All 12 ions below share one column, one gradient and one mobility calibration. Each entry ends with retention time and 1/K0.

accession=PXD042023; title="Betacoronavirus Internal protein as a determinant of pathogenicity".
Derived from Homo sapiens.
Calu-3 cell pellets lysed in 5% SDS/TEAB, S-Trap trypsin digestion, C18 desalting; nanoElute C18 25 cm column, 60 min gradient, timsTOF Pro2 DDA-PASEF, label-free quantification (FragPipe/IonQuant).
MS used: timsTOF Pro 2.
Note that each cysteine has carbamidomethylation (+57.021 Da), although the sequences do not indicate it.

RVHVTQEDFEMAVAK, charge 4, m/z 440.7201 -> 1/K0 0.768, RT 25.6 min
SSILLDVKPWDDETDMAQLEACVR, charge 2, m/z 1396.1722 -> 1/K0 1.384, RT 48.8 min
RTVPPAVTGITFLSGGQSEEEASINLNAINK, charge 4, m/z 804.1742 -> 1/K0 1.100, RT 45.6 min
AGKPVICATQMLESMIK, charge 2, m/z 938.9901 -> 1/K0 1.202, RT 45.3 min
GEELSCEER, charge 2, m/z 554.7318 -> 1/K0 0.856, RT 11.9 min
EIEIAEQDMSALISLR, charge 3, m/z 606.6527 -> 1/K0 0.895, RT 50.1 min
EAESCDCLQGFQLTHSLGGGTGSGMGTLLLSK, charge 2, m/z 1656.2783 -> 1/K0 1.519, RT 45.8 min
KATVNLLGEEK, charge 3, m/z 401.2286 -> 1/K0 0.702, RT 19.3 min
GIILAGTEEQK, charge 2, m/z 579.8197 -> 1/K0 0.928, RT 24.1 min
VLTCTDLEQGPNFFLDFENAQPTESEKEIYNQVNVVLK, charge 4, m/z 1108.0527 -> 1/K0 1.194, RT 53.8 min
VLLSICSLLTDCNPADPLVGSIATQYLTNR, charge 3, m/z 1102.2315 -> 1/K0 1.283, RT 57.0 min
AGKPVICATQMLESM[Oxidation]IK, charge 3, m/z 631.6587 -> 1/K0 0.921, RT 37.5 min